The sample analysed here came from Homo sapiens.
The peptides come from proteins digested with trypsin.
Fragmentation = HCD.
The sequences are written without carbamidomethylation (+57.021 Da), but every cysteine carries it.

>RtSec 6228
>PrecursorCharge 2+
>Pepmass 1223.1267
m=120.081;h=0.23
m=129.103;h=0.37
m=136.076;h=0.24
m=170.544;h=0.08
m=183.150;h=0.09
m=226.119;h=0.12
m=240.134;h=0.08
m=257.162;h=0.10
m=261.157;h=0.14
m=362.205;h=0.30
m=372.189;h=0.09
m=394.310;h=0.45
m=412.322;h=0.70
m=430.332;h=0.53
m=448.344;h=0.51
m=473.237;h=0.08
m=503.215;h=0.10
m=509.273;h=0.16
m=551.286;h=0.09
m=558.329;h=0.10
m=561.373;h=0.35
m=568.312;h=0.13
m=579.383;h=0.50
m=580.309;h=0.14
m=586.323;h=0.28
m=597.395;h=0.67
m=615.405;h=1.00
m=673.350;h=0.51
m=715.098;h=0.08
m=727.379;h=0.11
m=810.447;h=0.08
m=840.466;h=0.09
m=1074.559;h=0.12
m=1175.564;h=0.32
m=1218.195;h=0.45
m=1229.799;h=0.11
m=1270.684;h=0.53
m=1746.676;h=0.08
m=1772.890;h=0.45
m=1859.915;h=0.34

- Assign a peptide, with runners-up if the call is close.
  {"KQDTISPEFEPVFSLFAFTNK": 0.99}

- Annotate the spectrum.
  120.081 -> imm F | 129.103 -> y1-H2O | 240.134 -> b2-NH3 | 257.162 -> b2 | 261.157 -> y2 | 362.205 -> y3 | 372.189 -> b3 | 473.237 -> b4 | 503.215 -> internal PEFE | 509.273 -> y4 | 558.329 -> a5 | 568.312 -> b5-H2O | 580.309 -> y5 | 586.323 -> b5 | 673.350 -> b6 | 727.379 -> y6 | 840.466 -> y7 | 1074.559 -> y9 | 1175.564 -> b10 | 1270.684 -> y11 | 1772.890 -> y15 | 1859.915 -> y16

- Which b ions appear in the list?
  b2, b3, b4, b5, b6 and b10.

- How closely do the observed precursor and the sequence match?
  The theoretical value, m/z 1223.1205, yields a relative error of +5.1 ppm.

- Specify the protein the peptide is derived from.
  Elongator complex protein 2 (ELP2, Q6IA86), residues 643 to 663.

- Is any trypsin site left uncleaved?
  The peptide has 1, after K1.